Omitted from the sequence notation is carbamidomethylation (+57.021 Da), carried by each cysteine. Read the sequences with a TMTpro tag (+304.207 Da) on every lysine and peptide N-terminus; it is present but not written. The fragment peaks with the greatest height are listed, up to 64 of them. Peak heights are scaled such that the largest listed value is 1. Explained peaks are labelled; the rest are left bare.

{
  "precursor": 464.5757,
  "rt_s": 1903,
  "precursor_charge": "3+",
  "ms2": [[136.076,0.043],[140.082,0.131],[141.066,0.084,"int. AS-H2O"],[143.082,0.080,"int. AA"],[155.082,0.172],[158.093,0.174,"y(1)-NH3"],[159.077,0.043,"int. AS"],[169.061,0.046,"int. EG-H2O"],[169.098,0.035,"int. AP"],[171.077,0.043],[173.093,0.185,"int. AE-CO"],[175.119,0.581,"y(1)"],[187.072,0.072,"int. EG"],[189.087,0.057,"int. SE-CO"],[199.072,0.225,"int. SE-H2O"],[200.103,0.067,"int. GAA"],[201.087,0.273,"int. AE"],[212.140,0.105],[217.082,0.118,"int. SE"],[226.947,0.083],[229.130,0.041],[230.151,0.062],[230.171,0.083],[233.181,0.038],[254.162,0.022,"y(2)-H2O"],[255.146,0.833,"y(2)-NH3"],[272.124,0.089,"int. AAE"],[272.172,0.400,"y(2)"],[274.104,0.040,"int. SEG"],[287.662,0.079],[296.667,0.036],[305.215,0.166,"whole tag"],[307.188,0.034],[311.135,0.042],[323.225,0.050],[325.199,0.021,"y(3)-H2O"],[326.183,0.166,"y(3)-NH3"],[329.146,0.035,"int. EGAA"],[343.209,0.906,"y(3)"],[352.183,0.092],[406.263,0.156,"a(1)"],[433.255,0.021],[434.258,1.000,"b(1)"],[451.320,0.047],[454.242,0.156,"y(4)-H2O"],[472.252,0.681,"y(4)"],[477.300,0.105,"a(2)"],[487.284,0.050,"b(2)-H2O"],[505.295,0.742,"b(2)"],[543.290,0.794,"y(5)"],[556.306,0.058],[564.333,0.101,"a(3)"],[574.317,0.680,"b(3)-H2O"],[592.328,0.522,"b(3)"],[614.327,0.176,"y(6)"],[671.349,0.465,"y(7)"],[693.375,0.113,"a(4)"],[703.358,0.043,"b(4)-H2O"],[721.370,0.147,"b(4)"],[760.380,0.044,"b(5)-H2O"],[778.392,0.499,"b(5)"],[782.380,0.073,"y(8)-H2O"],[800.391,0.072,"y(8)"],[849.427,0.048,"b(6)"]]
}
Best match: EASEGAAEAPR
Assignment confidence: very high, 99%
PTMs: only the fixed ones
Calculated monoisotopic mass: 1390.7013 Da
Intensity explained: 90%
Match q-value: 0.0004
Measured neutral mass: 1390.705 Da
Stretches of unproven order: none

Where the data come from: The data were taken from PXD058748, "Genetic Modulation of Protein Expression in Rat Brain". The analysed material came from Rattus norvegicus. Conditions of this sample: material: whole brain. Peptides were produced with trypsin as the protease. Instrument: Orbitrap Fusion (fragmentation by HCD).